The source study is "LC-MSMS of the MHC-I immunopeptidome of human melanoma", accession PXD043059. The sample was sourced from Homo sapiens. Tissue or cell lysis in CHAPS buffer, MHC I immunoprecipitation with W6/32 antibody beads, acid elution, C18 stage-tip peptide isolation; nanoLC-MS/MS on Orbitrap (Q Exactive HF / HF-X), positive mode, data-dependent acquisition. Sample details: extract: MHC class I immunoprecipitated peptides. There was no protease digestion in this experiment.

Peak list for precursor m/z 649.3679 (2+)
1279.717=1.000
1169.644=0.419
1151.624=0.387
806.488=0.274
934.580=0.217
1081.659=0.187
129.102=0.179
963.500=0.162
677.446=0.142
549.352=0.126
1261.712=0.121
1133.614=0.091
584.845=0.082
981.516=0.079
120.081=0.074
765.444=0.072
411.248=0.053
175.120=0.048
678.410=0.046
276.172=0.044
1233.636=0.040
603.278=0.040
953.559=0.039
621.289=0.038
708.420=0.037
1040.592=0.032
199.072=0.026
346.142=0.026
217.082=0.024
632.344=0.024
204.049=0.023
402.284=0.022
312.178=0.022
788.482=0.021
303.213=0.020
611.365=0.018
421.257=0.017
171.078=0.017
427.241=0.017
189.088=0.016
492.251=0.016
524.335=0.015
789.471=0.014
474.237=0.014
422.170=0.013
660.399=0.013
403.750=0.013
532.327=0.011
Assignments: [(303.21, "y2 +RK"), (402.28, "y3 +V"), (549.35, "y4 +F"), (677.45, "y5 +K"), (806.49, "y6 +E"), (403.75, "y6++"), (934.58, "y7 +K"), (1081.66, "y8 +F"), (584.85, "y9++ +S"), (217.08, "b2 +ES"), (492.25, "b4 +FK"), (621.29, "b5 +E"), (1151.62, "b9"), (129.10, "y1-H2O"), (532.33, "y4-NH3"), (788.48, "y6-H2O"), (789.47, "y6-NH3"), (199.07, "b2-H2O"), (346.14, "b3-H2O"), (474.24, "b4-H2O"), (603.28, "b5-H2O"), (1133.61, "b9-H2O"), (189.09, "a2"), (276.17, "internal FK"), (120.08, "imm F")]
Peptide call: ESFKEKFVRK 99%
PTMs: none; Calculated mass: 1296.7190 Da; Precursor mass error: +1.7 ppm; Bond coverage: 9 of 9; Protein: HIG1 domain family member 2A, mitochondrial (HIGD2A, Q9BW72); Protein positions: 33-42; Species: Homo sapiens; Neutral mass: 1296.721 Da; Residues the ladder does not order: none